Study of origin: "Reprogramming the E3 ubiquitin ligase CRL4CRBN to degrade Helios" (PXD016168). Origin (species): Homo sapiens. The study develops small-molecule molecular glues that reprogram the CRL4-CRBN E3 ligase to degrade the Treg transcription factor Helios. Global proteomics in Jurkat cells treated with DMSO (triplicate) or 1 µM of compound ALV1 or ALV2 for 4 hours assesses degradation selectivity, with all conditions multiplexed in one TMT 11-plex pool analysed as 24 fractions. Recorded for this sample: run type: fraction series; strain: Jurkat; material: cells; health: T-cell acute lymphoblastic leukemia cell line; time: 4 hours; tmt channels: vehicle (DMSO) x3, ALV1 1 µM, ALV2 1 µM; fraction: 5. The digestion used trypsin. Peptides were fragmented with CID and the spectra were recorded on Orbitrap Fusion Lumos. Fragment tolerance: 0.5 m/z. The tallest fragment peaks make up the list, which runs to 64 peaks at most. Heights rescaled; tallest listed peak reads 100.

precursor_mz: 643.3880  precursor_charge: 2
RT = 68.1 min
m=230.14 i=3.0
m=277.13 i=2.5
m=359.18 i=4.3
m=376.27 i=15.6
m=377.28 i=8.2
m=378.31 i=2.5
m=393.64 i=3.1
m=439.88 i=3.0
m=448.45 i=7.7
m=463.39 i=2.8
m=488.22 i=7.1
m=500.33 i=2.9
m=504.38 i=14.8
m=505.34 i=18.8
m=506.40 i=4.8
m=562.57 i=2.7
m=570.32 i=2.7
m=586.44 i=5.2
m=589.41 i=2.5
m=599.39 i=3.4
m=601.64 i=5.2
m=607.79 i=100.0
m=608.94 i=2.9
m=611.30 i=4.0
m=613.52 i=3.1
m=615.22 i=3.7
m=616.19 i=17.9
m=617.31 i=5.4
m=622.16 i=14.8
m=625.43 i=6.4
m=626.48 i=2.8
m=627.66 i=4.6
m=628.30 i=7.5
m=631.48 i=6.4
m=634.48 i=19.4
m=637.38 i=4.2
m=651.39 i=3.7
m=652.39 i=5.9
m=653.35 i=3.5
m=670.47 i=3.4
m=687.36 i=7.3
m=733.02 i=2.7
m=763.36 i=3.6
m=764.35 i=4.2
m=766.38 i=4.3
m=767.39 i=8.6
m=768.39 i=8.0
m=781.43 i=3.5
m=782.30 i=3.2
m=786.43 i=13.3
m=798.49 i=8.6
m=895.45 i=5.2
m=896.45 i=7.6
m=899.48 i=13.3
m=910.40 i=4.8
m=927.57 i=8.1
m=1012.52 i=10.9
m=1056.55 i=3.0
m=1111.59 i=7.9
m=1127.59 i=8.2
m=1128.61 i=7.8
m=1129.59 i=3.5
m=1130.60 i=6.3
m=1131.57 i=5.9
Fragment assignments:
* 500.33 = y4
* 670.47 = y6 +AV
* 798.49 = y7 +Q
* 927.57 = y8 +E
* 359.18 = b1 +(tmt)-E
* 488.22 = b2 +E
* 616.19 = b3 +Q
* 687.36 = b4 +A
* 786.43 = b5 +V
* 899.48 = b6 +L
* 1012.52 = b7 +L
* 1111.59 = b8 +V
* 652.39 = y6-H2O
* 781.43 = y7-NH3
* 634.48 = parent-H2O++
* 617.31 = b3 M+1
Ranking:
#1 (tmt)-EEQAVLLVR [99%]
Modified residues: a TMT 6/10/11-plex tag on the N-terminus
Chemical formula: C54[13C]4H101N14[15N]O17
Calculated mass: 1284.7604 Da
Precursor mass error: +0.8 ppm
Share of listed intensity explained: 28%
Cleavages seen: 8 of 8
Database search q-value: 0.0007
Protein match: GAS2-like protein 1 (GAS2L1, Q99501)